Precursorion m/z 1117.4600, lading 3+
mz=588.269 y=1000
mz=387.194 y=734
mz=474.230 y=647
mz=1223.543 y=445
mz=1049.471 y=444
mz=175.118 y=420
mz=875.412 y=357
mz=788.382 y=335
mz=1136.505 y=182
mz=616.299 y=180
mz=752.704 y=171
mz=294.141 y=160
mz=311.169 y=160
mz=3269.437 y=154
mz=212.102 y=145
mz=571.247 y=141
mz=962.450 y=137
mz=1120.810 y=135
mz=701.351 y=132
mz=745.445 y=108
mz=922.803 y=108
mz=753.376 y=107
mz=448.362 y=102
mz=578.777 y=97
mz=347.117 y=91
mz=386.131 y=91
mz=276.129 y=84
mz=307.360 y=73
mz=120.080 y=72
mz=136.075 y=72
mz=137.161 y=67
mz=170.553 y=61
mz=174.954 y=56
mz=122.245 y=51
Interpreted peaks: imm F at 120.080; y1+ at 175.118; b2+ at 212.102; b3-NH3+ at 294.141; b3+ at 311.169; internal SGSD at 347.117; y3+ at 387.194; y4+ at 474.230; y5-NH3+ at 571.247; y5+ at 588.269; y6+ at 701.351; y7+ at 788.382; y8+ at 875.412; y9+ at 962.450; y10+ at 1049.471; y11+ at 1136.505; y12+ at 1223.543
Proposed peptide: NPVFQDSWDTESSGSDSGGSSSSSSSSINSPDR (strong)
Modified residues: none
Precursor error: -4.3 ppm
Source protein: Protein VCF1 (VCF1, Q969W3)
Taxon: Homo sapiens

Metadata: Biological source: Homo sapiens. For digestion, trypsin was used. Fragmentation type: HCD.